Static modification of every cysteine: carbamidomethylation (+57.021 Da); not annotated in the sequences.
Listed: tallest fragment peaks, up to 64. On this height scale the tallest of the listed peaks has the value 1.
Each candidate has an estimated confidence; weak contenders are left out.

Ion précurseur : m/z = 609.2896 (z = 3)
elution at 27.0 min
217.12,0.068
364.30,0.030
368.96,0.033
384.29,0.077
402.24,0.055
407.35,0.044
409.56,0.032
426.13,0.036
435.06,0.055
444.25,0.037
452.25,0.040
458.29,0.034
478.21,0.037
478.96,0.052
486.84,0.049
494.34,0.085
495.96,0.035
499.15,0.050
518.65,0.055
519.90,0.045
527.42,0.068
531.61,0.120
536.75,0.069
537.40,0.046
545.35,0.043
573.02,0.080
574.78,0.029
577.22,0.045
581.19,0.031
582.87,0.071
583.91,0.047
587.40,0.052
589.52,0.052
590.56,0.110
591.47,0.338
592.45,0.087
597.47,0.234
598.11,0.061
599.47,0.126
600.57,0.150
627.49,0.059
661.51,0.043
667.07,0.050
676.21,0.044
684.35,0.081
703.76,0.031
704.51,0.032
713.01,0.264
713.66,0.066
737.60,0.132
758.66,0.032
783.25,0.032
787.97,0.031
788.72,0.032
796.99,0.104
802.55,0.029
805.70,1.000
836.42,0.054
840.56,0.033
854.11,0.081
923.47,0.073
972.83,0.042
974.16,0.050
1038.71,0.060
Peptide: TDGQGNSKDSVQDSFIK 99%
Explained intensity: 52%
Bonds covered: 10 of 16
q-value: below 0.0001
Peak identities: 805.70 = y15 2+ | 591.47 = y5-H2O | 713.01 = y13 2+ | 600.57 = b12-H2O 2+ | 737.60 = y6 | 592.45 = y5-H2O isotope | 494.34 = y4 | 684.35 = y12 2+ | 854.11 = y16-H2O 2+ | 573.02 = b6 | 923.47 = y8 | 217.12 = b2 | 627.49 = y11 2+ | 402.24 = b4 | 836.42 = y7 | 407.35 = y3 | 452.25 = b9 2+ | 840.56 = b16 2+

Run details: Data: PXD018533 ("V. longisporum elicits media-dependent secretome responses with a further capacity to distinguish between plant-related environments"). Source organism: Verticillium longisporum. The study compares the secreted proteins (exoproteome) of the vascular plant pathogen Verticillium longisporum grown in different media, including non-plant media, pectin-rich simulated xylem medium and xylem sap extracted from Brassica napus. Pre-grown mycelium was shifted into each medium for four days, and supernatant proteins were analysed by gel-based label-free LC-MS/MS. Experimental condition: strain: Vl43; material: culture supernatant (exoproteome); medium: simulated xylem medium; time: 4 days in test medium after 4 days pre-culture. Proteins were subjected to digestion with trypsin. Tandem mass spectra were obtained on LTQ Orbitrap Velos by means of CID fragmentation. Low-resolution MS/MS; allow 0.5 m/z on fragment masses.